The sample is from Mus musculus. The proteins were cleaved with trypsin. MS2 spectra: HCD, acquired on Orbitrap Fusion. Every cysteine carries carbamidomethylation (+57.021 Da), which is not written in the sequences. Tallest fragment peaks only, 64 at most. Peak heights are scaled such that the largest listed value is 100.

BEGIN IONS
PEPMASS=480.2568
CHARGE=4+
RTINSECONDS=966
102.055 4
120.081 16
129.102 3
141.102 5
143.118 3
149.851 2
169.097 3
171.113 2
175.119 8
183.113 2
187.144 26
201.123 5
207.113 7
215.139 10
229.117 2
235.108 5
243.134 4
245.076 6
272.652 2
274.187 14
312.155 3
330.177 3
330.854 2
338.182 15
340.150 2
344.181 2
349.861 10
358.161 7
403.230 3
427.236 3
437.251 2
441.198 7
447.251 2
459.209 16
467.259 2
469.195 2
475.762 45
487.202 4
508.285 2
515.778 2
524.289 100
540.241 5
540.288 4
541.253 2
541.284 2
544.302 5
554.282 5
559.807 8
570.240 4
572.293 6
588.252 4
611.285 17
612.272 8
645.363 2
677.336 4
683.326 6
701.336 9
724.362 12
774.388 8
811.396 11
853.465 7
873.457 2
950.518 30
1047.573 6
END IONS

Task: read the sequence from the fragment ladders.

The 4+ precursor at m/z 480.2568 corresponds to a neutral mass of 1916.998 Da.

y ladder as read from the C-terminus, with water plus a proton (19.018) as the base:
y1 175.119: +156.101 = R
y2 274.187: +99.068 = V
y3 403.230: +129.043 = E
y4 540.288: +137.058 = H
y? 853.465: +313.177 = a stretch of undetermined residues
y? 950.518: +97.053 = P
y? 1047.573: +97.055 = P
How far from the last y ion to MH+? 870.43 = a stretch of undetermined residues

b-ion series, N-terminus onward, starting at 1.007 (a proton):
b2 215.139: +214.132 = possibly L/I + T (order not shown)
b3 344.181: +129.042 = E
b4 459.209: +115.028 = D
b5 572.293: +113.084 = L/I
b6 701.336: +129.043 = E

The complement of y 1047.573 lies 170.10 from b 701.336: possibly A + V, or G + L/I (order not shown)

Sequence with mass gaps: <214.132>EDLE<170.10>PP<313.177>HEVR. L is written for L/I.

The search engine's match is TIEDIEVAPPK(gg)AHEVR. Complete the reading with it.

214.132 = TI (calculated 214.132)
170.10 = VA (calculated 170.106)
313.177 = K(gg)A (calculated 313.175)
Its calculated mass is 1916.996 Da, and the precursor gives 1916.998.

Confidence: high
Peak assignments:
102.055 → immonium E
141.102 → int. AP-CO
143.118 → int. VA-CO
169.097 → int. AP
171.113 → int. VA
175.119 → y(1)
187.144 → a(2)
201.123 → int. DI-CO
215.139 → b(2)
229.117 → int. DI
243.134 → int. IE
245.076 → int. ED
274.187 → y(2)
340.150 → int. IED-H2O
344.181 → b(3)
349.861 → y(8)^3
358.161 → int. IED
403.230 → y(3)
427.236 → y(6)^2
437.251 → int. PPK(gg)
441.198 → b(4)-H2O
459.209 → b(4)
475.762 → y(7)^2
487.202 → int. EDIE
508.285 → int. APPK(gg)
515.778 → y(8)-NH3^2
524.289 → y(8)^2
540.288 → y(4)
544.302 → a(5)
554.282 → b(5)-H2O
559.807 → y(9)^2
572.293 → b(5)
677.336 → int. PK(gg)AHE
683.326 → b(6)-H2O
701.336 → b(6)
774.388 → int. PPK(gg)AHE
853.465 → y(6)
950.518 → y(7)
1047.573 → y(8)